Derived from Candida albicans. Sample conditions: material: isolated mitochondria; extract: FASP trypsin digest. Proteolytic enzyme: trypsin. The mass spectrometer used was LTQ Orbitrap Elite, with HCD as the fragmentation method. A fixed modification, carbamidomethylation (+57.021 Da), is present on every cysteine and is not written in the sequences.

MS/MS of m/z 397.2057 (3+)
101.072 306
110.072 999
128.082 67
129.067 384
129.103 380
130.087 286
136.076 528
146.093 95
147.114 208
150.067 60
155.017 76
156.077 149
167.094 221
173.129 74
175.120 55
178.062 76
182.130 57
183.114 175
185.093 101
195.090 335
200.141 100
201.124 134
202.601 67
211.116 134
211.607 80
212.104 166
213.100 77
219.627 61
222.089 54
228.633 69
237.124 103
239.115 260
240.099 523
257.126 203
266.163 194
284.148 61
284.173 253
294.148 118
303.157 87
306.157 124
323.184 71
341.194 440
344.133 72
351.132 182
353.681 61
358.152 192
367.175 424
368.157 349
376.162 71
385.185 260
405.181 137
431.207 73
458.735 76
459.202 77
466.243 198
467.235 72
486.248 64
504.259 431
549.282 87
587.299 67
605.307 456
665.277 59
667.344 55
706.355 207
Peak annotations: {"147.114": "y1", "284.173": "y2", "341.194": "y3", "504.259": "y4", "605.307": "y5", "303.157": "y5^2+", "706.355": "y6", "353.681": "y6^2+", "257.126": "b2", "385.185": "b3", "129.103": "y1-18", "130.087": "y1-17", "266.163": "y2-18", "323.184": "y3-18", "486.248": "y4-18", "587.299": "y5-18", "294.148": "y5-18^2+", "458.735": "y8-17^2+", "239.115": "b2-18", "240.099": "b2-17", "367.175": "b3-18", "368.157": "b3-17", "466.243": "b4-18", "101.072": "a1", "167.094": "int(GH-28)", "173.129": "int(VT-28)", "183.114": "int(VT-18)", "195.090": "int(GH)", "201.124": "int(VT)", "358.152": "int(YGH)", "459.202": "int(TYGH)", "110.072": "H immonium", "136.076": "Y immonium"}
Peptide call: QQQVTTYGHK (secure)
Mods: none; Share of listed intensity explained: 74%; Backbone bonds with an ion: 8 of 9; From protein: Dolichyl-phosphate-mannose--protein mannosyltransferase 2 (PMT2, Q5ADM9); Residues: 377-386; Neutral mass: 1188.595 Da; Residues whose order the peaks leave open: none